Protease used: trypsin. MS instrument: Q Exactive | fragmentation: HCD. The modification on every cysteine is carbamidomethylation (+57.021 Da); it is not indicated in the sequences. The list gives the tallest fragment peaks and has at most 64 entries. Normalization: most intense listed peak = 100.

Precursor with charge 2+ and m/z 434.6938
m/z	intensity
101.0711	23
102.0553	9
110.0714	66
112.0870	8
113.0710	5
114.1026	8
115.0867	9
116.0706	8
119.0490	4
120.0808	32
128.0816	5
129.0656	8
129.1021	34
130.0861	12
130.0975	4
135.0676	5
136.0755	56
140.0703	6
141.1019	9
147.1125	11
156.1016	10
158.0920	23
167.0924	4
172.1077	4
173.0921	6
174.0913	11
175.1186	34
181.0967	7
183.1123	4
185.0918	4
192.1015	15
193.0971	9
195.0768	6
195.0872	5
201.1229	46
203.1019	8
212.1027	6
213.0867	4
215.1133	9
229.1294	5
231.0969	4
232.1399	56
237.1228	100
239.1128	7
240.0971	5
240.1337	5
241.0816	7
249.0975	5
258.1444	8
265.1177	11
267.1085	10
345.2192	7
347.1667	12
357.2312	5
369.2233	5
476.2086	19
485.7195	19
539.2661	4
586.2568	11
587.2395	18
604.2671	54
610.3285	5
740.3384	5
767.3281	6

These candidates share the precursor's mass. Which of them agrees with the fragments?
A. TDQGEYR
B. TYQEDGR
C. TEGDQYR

Chosen: B (TYQEDGR).

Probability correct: 99%
Marked peaks: immonium Q at 101.0711; immonium E at 102.0553; immonium R-NH3 at 112.0870; immonium Y at 136.0755; y1-NH3 at 158.0920; y1 at 175.1186; y2-NH3 at 215.1133; y2 at 232.1399; a2 at 237.1228; b2 at 265.1177; y3 at 347.1667; y4 at 476.2086; y5-H2O at 586.2568; y5-NH3 at 587.2395; y5 at 604.2671; y6 at 767.3281